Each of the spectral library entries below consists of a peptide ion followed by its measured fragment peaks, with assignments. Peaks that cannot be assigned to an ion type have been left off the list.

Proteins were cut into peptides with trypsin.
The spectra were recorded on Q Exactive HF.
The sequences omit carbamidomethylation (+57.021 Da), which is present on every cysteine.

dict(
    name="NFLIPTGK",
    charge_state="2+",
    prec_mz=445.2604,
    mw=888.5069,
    productMz=[70.066, 74.061, 84.081, 86.097, 87.055, 120.081, 129.102, 130.086, 147.113, 186.123, 204.134, 234.123, 262.119, 305.181, 375.203, 384.226, 402.235, 515.317],
    intensity=[571, 56, 140, 999, 38, 566, 212, 78, 123, 43, 111, 136, 29, 72, 20, 28, 187, 30],
    ion=["imm. P", "imm. T", "imm. K-17", "imm. L/I", "a1", "imm. F", "y1-18", "y1-17", "y1", "y2-18", "y2", "a2", "b2", "y3", "b3", "y4-18", "y4", "y5"]
)
Probability correct: 0.98

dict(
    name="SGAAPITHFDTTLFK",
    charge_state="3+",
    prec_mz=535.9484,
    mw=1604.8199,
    productMz=[117.066, 120.081, 129.102, 130.086, 145.061, 147.113, 198.087, 216.098, 259.140, 287.133, 294.181, 312.190, 386.182, 407.265, 449.249, 504.759, 555.284, 609.356, 660.354, 724.392, 871.456, 1008.513, 1109.559],
    intensity=[243, 999, 496, 287, 804, 441, 59, 780, 66, 52, 334, 86, 54, 65, 57, 123, 113, 75, 162, 89, 208, 148, 132],
    ion=["a2", "imm. F", "y1-18", "y1-17", "b2", "y1", "b3-18", "b3", "a4", "b4", "y2", "int(PIT)", "int(THF)", "y3", "int(PITH)", "y8^2", "y9^2", "y5", "y11^2", "y6", "y7", "y8", "y9"]
)
Probability correct: 0.99

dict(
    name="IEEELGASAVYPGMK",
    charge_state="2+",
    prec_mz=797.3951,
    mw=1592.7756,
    productMz=[129.066, 129.102, 130.087, 136.075, 143.118, 147.113, 155.081, 159.076, 171.113, 215.139, 216.097, 225.122, 231.096, 241.081, 242.148, 243.133, 258.144, 259.091, 278.152, 286.120, 287.134, 329.183, 335.178, 354.164, 370.123, 372.176, 388.135, 414.213, 432.226, 501.219, 595.291, 694.353, 765.394, 852.426, 980.484, 1093.565],
    intensity=[37, 181, 65, 235, 39, 139, 103, 49, 53, 345, 36, 38, 59, 131, 36, 430, 36, 225, 66, 55, 41, 47, 66, 56, 86, 192, 108, 44, 999, 92, 284, 61, 68, 108, 205, 60],
    ion=["int(GA)", "y1-18", "y1-17", "imm. Y", "int(LG-28)", "y1", "int(PG)", "int(AS)", "int(LG)", "a2", "int(GAS)", "b2-18", "int(EE-28)", "int(EE-18)", "int(LGA)", "b2", "int(SAV)", "int(EE)", "y2", "int(PGM)", "int(GASA)", "int(LGAS)", "y3", "b3-18", "int(EEE-18)", "b3", "int(EEE)", "y4-18", "y4", "b4", "y5", "y6", "y7", "y8", "y10", "y11"]
)
Probability correct: 0.99

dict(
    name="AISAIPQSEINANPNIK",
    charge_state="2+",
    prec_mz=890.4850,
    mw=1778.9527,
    productMz=[129.102, 130.086, 147.113, 157.133, 159.076, 183.112, 183.149, 185.128, 198.123, 201.123, 211.144, 212.103, 226.118, 244.165, 254.149, 260.196, 272.160, 295.139, 313.150, 315.202, 325.186, 343.197, 374.241, 385.245, 428.286, 439.229, 442.192, 454.270, 456.282, 471.292, 555.277, 568.309, 585.333, 605.315, 654.332, 656.373, 662.846, 669.321, 753.390, 770.416, 883.493, 1099.574, 1210.609, 1227.640, 1307.659, 1324.684],
    intensity=[63, 42, 58, 272, 79, 23, 21, 369, 54, 33, 32, 124, 233, 53, 519, 53, 432, 20, 73, 82, 999, 599, 31, 24, 63, 21, 142, 50, 43, 407, 90, 44, 135, 22, 35, 87, 71, 54, 28, 134, 68, 163, 33, 24, 84, 527],
    ion=["y1-18", "y1-17", "y1", "a2", "int(SA)", "int(IS-18)", "int(IP-28)", "b2", "int(PQ-28)", "int(IS)", "int(IP)", "int(NP)", "int(PQ)", "a3", "b3-18", "y2", "b3", "int(PQS-18)", "int(PQS)", "a4", "b4-18", "b4", "y3", "int(ISAI)", "a5", "int(NPNI)", "int(PQSE)", "y4-17", "b5", "y4", "int(PQSEI)", "y5-17", "y5", "y11-18^2", "y12-17^2", "y6", "y12^2", "int(PQSEIN)", "y7-17", "y7", "y8", "y10", "y11-17", "y11", "y12-17", "y12"]
)
Probability correct: 0.99

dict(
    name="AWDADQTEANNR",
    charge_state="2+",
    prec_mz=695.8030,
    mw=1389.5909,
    productMz=[175.120, 230.130, 258.122, 373.151, 403.204, 474.241, 704.331, 832.391, 947.416, 1018.453, 1133.473],
    intensity=[294, 312, 390, 999, 165, 317, 331, 650, 381, 332, 816],
    ion=["y1", "a2", "b2", "b3", "y3", "y4", "y6", "y7", "y8", "y9", "y10"]
)
Probability correct: 0.99